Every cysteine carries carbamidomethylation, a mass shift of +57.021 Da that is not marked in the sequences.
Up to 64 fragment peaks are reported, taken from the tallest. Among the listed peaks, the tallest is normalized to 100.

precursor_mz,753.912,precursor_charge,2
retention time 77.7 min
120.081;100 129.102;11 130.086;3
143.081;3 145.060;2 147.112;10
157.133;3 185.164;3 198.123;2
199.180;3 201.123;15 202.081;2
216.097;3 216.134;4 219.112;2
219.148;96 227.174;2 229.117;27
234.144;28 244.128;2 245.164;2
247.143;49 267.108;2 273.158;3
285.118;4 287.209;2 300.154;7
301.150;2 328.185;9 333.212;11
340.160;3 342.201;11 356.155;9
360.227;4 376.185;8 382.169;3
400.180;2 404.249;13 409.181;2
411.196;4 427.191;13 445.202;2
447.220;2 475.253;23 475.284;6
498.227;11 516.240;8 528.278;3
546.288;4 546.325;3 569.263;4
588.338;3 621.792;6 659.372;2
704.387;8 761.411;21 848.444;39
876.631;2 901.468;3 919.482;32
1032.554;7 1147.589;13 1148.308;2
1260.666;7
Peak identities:
120.08 imm(F)
129.10 y1-H2O+
130.09 y1-NH3+
143.08 int AA
145.06 int SG
147.11 y1+
201.12 int ID-CO
202.08 int SGG
216.10 int ASG
216.13 y2-H2O+
219.15 a2+
229.12 int ID
234.14 y2+
244.13 int TAA
247.14 b2+
300.15 int DLA
301.15 int GTAA
328.19 int VID
333.21 y3+
342.20 int IDL
360.23 b3+
404.25 y4+
475.25 b4+
475.28 y5+
546.33 y6+
588.34 b5+
659.37 b6+
704.39 y8+
761.41 y9+
848.44 y10+
901.47 y11-H2O+
919.48 y11+
1147.59 y13+
1260.67 y14+
Match: FVIDLASGGTAAAVSK [99%]
Modifications: none
Elemental formula: C67H111N17O22
Explained intensity: 82%
Bonds covered: 13 of 15
From protein: ADP/ATP translocase (Bm5459, A0A0I9N461)
Location: 27-42
Measured neutral mass: 1505.809 Da
Order taken from the database: F1-V2, G9-T10

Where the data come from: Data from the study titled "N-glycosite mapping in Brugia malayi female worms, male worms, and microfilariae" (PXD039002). Sample: Brugia malayi. Experimental condition: material: whole worms; time: adult female; treatment: PNGase F deglycosylation in 18O water; extract: total tryptic peptides (no enrichment). Proteins were cut into peptides with trypsin. Instrument: Q Exactive; fragmentation: HCD.